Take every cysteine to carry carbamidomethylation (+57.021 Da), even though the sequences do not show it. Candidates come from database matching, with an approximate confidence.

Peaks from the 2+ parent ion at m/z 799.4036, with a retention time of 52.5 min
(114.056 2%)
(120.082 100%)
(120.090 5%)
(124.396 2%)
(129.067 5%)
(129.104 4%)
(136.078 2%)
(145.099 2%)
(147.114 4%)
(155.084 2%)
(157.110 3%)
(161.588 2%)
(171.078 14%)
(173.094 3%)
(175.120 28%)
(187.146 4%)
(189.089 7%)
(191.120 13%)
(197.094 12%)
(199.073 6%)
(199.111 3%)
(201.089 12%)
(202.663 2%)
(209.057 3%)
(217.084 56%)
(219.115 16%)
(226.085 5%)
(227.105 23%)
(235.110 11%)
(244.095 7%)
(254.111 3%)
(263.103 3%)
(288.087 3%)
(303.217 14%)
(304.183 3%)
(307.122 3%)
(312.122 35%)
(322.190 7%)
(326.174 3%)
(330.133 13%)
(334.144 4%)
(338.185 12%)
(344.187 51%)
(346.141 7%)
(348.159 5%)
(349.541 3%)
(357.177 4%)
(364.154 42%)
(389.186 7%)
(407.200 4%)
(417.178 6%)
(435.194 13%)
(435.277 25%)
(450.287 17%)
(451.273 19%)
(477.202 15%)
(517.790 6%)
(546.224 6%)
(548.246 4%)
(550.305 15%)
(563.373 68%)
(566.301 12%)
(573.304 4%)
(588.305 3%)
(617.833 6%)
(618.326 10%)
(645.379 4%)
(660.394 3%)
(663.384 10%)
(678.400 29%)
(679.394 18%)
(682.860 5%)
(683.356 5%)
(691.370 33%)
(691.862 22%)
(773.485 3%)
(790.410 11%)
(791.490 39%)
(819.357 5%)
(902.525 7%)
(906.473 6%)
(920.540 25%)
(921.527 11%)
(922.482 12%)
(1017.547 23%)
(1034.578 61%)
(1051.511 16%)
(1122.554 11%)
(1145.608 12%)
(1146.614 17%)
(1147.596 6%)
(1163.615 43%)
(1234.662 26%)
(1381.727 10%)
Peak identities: {"147.114": "y1", "303.217": "y2", "450.287": "y3", "563.373": "y4", "678.400": "y5", "791.490": "y6", "920.540": "y7", "1034.578": "y8", "517.790": "y8++", "1163.615": "y9", "1234.662": "y10", "617.833": "y10++", "1381.727": "y11", "691.370": "y11++", "217.084": "b2", "364.154": "b3", "435.194": "b4", "129.104": "y1-H2O", "660.394": "y5-H2O", "773.485": "y6-H2O", "902.525": "y7-H2O", "1017.547": "y8-NH3", "1145.608": "y9-H2O", "573.304": "y9-H2O++", "682.860": "y11-NH3++", "199.073": "b2-H2O", "346.141": "b3-H2O", "417.178": "b4-H2O", "546.224": "b5-H2O", "189.089": "a2", "407.200": "a4", "790.410": "precursor-H2O++", "173.094": "internal AE-CO", "191.120": "internal FA-CO", "201.089": "internal AE", "219.115": "internal FA", "226.085": "internal EN-H2O", "244.095": "internal EN", "304.183": "internal FR", "334.144": "internal DFA", "348.159": "internal FAE", "120.082": "F immonium", "683.356": "y11-NH3++ 13C"}
Assignment: TDFAENELDLFRK [99%]
Mods: none | Formula: C71H108N18O24 | Precursor error: +8.9 ppm | Intensity explained: 60% | Backbone bonds with an ion: 11 of 12 | From protein: Non-structural maintenance of chromosomes element 1 homolog (NSMCE1, Q8WV22) | Residues: 99-111 | Organism: Homo sapiens | Neutral mass: 1596.793 Da | Order not fixed by the main ion series: T1-D2

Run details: The sample is from Homo sapiens. Frag. method: HCD.